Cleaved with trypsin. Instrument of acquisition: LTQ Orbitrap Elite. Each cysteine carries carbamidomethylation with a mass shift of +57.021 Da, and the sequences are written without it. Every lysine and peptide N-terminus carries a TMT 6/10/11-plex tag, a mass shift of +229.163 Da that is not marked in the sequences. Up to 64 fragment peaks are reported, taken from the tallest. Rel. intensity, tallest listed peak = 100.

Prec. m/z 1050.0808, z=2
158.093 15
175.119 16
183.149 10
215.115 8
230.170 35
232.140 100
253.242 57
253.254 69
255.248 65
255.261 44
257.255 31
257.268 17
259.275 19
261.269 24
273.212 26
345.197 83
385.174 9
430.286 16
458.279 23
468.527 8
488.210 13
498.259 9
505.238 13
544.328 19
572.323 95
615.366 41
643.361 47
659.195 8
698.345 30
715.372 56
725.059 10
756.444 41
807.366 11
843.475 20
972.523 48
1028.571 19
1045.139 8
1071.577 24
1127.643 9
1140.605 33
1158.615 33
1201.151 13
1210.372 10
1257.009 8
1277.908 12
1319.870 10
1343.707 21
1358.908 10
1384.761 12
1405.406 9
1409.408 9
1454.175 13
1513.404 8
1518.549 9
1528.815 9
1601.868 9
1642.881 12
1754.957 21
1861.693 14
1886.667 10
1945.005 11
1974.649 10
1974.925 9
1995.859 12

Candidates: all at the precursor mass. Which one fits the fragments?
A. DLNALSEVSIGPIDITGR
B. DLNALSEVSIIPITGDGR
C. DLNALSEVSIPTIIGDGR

Answer: B

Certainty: near certain, 99%
Fragment annotation:
mz,ion
158.093,y1-NH3
175.119,y1
215.115,y2-NH3
230.170,whole tag
232.140,y2
345.197,b1
430.286,a2
458.279,b2
488.210,y5-NH3
505.238,y5
544.328,a3
572.323,b3
615.366,a4
643.361,b4
698.345,y7-NH3
715.372,y7
756.444,b5
843.475,b6
972.523,b7
1028.571,y10
1071.577,b8
1127.643,y11
1140.605,b9-H2O
1158.615,b9
1343.707,y13
1754.957,y17